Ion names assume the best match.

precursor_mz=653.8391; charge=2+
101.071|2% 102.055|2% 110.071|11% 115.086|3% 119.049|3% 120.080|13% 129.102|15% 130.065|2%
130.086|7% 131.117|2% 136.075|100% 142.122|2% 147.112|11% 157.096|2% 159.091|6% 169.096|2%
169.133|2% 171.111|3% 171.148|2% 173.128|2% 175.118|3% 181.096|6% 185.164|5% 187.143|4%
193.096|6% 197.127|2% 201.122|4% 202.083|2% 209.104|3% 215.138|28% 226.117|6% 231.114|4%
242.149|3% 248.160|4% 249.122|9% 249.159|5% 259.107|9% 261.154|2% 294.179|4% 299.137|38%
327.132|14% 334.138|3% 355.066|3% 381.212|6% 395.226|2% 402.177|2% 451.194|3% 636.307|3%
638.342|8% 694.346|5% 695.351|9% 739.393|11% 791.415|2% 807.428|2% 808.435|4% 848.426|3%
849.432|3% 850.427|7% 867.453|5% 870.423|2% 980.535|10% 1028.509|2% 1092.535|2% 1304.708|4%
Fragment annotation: 147.112 = y_1 +K; 294.179 = y_2 +F; 381.212 = y_3 +S; 638.342 = y_6 +SGL; 739.393 = y_7 +T; 867.453 = y_8 +Q; 980.535 = y_9 +L; 327.132 = b_2 +YY; 129.102 = y_1-H2O; 130.086 = y_1-NH3; 850.427 = y_8-NH3; 299.137 = a_2; 171.111 = internal-GL; 173.128 = internal-LS-CO; 201.122 = internal-LS; 242.149 = internal-LQ; 101.071 = imm(Q); 120.080 = imm(F); 136.075 = imm(Y)
Putative peptide: YYLQTSGLSFK (0.99)
Chemical formula: C62H91N13O18
Monoisotopic mass: 1305.6605 Da
Error: +2.4 ppm
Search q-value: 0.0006
Residues the ladder does not order: S6-L8

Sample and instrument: Protease for the digest: trypsin. Mass spectrometer: Q Exactive. These are deconvoluted peaks, so an ion of higher charge, the precursor included, can appear at its 1+ m/z.